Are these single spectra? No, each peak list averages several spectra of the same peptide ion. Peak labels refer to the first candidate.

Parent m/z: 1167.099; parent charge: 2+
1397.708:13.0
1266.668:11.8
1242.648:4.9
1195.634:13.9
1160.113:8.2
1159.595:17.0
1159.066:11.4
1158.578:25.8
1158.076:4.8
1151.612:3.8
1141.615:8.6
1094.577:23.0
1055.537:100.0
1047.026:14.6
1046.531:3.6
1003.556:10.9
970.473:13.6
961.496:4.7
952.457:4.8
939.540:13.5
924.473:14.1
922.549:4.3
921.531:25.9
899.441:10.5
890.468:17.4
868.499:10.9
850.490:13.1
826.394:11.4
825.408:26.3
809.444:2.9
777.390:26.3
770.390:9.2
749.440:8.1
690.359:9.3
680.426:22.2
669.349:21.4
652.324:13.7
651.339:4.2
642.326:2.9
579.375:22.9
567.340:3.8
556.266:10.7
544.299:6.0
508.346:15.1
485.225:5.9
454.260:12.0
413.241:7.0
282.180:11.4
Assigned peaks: 651.339 b7-H2O, 652.324 b7-NH3, 669.349 b7, 690.359 y6, 770.390 b8, 777.390 y7, 890.468 y8, 899.441 b9, 952.457 b10-H2O, 970.473 b10, 1003.556 y9, 1158.076 parent-H2O^2, 1158.578 parent-NH3^2, 1159.066 parent-NH3^2 isotope
Candidates, best first:
1) IN[Deamidated]AINAATEASC[Carbamidomethyl]LILSVDETVK, fair, 80%
2) INAIN[Deamidated]AATEASC[Carbamidomethyl]LILSVDETVK, speculative, 10%
These differ only in where the modification sits.

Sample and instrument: In terms of species, the sample is from Zea mays. Ion dissociation was performed by CID.